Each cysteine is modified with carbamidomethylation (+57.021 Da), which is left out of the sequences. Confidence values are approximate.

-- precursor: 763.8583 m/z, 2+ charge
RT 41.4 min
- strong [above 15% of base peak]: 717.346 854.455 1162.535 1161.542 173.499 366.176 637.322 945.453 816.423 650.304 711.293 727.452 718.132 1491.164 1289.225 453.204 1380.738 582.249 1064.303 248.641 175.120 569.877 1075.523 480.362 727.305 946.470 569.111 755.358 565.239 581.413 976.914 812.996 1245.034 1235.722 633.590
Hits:
* (fo)-SLHSEEVPASDTAR (doubtful, 35%)
* something else (leaning, 65%)
What each peak is: 717.346 -> y(7); 1161.542 -> y(11); 366.176 -> b(3); 945.453 -> y(9); 816.423 -> y(8); 711.293 -> b(6); 453.204 -> b(4); 582.249 -> b(5); 175.120 -> y(1); 755.358 -> precursor-17^2+

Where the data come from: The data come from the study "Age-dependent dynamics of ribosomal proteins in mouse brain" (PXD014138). Sample from Mus musculus. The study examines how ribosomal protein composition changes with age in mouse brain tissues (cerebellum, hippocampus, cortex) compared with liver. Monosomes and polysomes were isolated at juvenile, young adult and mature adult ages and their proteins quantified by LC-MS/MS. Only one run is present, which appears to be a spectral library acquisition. Conditions of this sample: strain: CD-1 IGS. Enzymatic digestion was performed using trypsin. The peptides were measured on Orbitrap Fusion.